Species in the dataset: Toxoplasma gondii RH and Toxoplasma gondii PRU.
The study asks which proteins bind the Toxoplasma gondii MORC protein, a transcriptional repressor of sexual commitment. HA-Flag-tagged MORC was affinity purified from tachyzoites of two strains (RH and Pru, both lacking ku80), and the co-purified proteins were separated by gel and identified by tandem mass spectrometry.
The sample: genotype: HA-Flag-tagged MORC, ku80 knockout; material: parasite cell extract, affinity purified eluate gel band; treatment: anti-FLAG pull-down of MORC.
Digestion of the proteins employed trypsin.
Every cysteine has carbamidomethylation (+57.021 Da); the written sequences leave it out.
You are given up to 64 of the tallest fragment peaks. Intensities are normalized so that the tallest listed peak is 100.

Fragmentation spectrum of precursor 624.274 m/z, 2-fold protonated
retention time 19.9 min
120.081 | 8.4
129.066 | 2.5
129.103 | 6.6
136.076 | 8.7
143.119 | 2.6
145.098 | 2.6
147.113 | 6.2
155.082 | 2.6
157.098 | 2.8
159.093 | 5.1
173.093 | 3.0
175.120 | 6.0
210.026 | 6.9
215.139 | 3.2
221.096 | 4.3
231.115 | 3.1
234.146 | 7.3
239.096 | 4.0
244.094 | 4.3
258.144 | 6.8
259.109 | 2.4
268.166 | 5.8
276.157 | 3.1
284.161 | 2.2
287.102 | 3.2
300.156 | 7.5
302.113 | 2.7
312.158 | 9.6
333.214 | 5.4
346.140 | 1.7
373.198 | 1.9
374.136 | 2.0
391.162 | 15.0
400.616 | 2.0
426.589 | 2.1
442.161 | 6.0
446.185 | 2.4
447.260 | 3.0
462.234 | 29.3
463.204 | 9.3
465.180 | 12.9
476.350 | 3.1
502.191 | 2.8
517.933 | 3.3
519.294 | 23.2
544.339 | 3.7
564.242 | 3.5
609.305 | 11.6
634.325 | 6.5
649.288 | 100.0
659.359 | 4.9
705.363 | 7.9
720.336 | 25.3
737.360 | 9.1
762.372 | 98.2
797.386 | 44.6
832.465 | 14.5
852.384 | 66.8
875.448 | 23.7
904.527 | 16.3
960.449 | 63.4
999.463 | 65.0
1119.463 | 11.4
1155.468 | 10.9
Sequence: M(+15.99)TFDQFWEK (prob. 0.99)
Calculated monoisotopic mass: 1246.5329 Da | Order not shown by the fragments: M1-T2
Assigned peaks: {"F immonium": 120.081, "y1-H2O": 129.103, "y1": 147.113, "W immonium": 159.093, "a2": 221.096, "y2-H2O": 258.144, "y2": 276.157, "int FDQ": 391.162, "y3": 462.234, "y4": 609.305, "y5-NH3": 720.336, "y5": 737.360, "y6": 852.384, "y7": 999.463}
Likely also present: ATLYYDWVSK, 2+, precursor 623.31. Ions: b2 173.093, y2 234.146, y3 333.214, y4 519.294, y5 634.325, y6 797.386, y7 960.449